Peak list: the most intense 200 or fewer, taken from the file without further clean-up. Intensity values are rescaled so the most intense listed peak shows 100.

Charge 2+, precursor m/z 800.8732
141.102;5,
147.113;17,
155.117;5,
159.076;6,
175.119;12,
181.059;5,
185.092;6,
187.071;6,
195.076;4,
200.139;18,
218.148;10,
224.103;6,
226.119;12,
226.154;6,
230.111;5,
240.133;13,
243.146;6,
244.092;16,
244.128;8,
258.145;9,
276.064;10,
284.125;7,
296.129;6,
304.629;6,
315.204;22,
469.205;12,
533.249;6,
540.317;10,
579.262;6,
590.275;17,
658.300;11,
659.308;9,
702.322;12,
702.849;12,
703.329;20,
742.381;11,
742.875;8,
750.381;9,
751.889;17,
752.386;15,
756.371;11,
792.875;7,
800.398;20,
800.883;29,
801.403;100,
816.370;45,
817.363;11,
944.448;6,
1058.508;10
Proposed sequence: DAGADLNKPEPTC[+57.0215]GR (prob. 0.99)
PTMs: carbamidomethylation on C13; Chemical formula: C64H105N21O25S; Theoretical neutral mass: 1599.7311 Da; Share of listed intensity explained: 19%; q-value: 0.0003; Species: Mus musculus; Measured neutral mass: 1599.732 Da; Residues the ladder does not order: D1-A2, A4-L6, P9-E10, P11-G14
Fragment matches:
a2: 159.076
y1: 175.119
b2: 187.071
b3: 244.092
y5: 590.275
y7: 816.370
y8: 944.448
y9: 1058.508

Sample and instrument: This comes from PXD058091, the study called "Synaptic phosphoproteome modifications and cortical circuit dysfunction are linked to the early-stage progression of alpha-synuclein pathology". The analysed material came from Mus musculus. Proteins were cut into peptides with trypsin. Fragmentation was carried out by HCD, with Orbitrap Fusion Lumos as the instrument.